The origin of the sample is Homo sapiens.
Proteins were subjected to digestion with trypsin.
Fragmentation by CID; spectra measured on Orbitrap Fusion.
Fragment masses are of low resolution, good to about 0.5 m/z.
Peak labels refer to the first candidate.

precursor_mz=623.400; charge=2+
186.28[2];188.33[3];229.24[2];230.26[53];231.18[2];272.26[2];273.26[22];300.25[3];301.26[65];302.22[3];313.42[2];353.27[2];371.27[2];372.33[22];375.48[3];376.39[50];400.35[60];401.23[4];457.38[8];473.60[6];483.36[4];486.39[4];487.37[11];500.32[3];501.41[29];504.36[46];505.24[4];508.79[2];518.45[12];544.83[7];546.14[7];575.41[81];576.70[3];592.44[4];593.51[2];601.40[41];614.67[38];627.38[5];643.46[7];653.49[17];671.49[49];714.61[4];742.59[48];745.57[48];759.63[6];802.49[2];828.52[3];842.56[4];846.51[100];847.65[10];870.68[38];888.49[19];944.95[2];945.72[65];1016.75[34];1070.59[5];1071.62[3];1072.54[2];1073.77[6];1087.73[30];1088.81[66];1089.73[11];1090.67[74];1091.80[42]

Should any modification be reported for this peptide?
Yes, the peptide carries a TMT 6/10/11-plex tag on the N-terminus, acetylation on K4 and a TMT 6/10/11-plex tag on K7.

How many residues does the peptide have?
7 residues in total.

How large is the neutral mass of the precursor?
That works out to 1244.785 Da: (m/z − 1.00728) × 2.

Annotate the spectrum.
846.51 y5, 575.41 y3, 301.26 b1, 945.72 y6, 400.35 b2, 376.39 y1, 671.49 b4, 742.59 b5, 745.57 y4, 504.36 y2, 614.67 p-H2O++, 870.68 b6, 501.41 b3, 273.26 a1, 372.33 a2, 653.49 b4-H2O, 487.37 y2-NH3, 847.65 y5 isotope, 643.46 a4, 842.56 a6, 486.39 y2-H2O, 505.24 y2 isotope, 401.23 b2 isotope, 483.36 b3-H2O, 714.61 a5, 828.52 y5-H2O

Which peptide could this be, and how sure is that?
[+229.1629]-AVTK[+42.0106]AQK[+229.1629]
Reliability: 99%

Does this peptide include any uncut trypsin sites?
None.

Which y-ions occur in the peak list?
y1, y2, y3, y4, y5 and y6.